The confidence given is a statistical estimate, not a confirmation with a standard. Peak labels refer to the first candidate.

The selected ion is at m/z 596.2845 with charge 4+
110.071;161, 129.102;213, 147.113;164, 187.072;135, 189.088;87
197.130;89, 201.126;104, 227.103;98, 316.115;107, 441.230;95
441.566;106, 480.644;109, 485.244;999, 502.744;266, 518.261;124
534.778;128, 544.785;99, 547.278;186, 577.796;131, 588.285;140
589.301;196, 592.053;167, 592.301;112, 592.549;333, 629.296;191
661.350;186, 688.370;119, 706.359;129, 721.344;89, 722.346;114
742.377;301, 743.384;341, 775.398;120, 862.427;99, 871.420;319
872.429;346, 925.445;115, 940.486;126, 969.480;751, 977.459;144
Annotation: y8+ = 743.384, y9+ = 872.429, y10+ = 969.480, y10++ = 485.244, y11++ = 534.778, b6+ = 629.296, b7+ = 742.377, b8+ = 871.420, int AD = 187.072, int VP = 197.130, int PE = 227.103, int EAD = 316.115
Interpretation: KGQEADLEAGGEEVPEAN[Ammonia-loss]GSAGKR, unlikely, 35%
Observed mass: 2381.109 Da

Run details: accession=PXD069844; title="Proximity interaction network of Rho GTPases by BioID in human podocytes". The sample is from Homo sapiens. Sample conditions: material: immortalized podocytes, streptavidin pulldown; treatment: BioID bait Rac1; genotype: nucleotide-free mutant. Enzyme: trypsin. The instrument was Orbitrap Fusion.